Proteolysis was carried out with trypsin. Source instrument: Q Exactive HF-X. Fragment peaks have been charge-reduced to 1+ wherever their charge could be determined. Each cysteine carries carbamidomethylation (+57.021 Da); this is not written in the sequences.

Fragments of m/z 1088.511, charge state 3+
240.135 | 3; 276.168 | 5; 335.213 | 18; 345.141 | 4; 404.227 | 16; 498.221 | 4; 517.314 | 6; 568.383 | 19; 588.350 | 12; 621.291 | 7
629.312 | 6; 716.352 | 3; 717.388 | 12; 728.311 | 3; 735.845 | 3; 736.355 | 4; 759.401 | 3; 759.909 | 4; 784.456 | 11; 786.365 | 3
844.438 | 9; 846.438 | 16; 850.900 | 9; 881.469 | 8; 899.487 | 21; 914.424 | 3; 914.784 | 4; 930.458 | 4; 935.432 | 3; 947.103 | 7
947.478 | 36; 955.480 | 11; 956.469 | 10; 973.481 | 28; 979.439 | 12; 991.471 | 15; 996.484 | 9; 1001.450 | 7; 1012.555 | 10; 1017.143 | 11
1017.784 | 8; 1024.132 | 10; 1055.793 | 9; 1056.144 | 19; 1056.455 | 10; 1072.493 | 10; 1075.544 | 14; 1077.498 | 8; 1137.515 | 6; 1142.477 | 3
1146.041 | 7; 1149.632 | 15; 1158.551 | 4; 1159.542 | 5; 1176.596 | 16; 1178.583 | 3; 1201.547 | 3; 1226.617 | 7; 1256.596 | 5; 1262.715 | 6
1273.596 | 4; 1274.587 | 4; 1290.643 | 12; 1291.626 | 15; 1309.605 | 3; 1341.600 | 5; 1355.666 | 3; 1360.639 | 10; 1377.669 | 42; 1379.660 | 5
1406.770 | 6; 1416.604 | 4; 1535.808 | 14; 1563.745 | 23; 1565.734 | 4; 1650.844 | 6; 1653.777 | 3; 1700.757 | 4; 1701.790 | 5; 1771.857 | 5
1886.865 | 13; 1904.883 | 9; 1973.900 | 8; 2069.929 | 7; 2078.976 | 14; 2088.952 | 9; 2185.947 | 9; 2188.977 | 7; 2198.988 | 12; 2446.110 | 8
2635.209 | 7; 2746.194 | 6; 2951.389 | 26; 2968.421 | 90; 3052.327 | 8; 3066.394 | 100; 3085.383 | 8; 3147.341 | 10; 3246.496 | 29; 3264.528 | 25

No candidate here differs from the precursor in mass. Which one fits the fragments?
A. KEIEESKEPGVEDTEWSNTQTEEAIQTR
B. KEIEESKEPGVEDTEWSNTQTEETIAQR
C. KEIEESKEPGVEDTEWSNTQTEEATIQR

Answer: A

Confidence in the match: 0.99
Ions assigned: 240.14 [b2-H2O], 276.17 [y2], 404.23 [y3], 498.22 [int. PGVED], 517.31 [y4], 588.35 [y5], 629.31 [b5], 716.35 [b6], 717.39 [y6], 735.85 [b13++], 786.37 [b14++], 844.44 [b7], 846.44 [y7], 850.90 [b15++], 930.46 [y8-NH3], 935.43 [b16-NH3++], 947.48 [y8], 955.48 [b8-H2O], 956.47 [b8-NH3], 973.48 [b8], 1075.54 [y9], 1137.52 [y20-NH3++], 1146.04 [y20++], 1159.54 [y10-NH3], 1176.60 [y10], 1201.55 [y21-H2O++], 1226.62 [b11], 1273.60 [y11-NH3], 1274.59 [y22++], 1290.64 [y11], 1309.61 [y23-NH3++], 1355.67 [b12], 1360.64 [y12-NH3], 1377.67 [y12], 1563.75 [y13], 1700.76 [b15], 1886.87 [b16], 1973.90 [b17], 2069.93 [b18-H2O], 2188.98 [b19], 2635.21 [y23], 2746.19 [y24-H2O]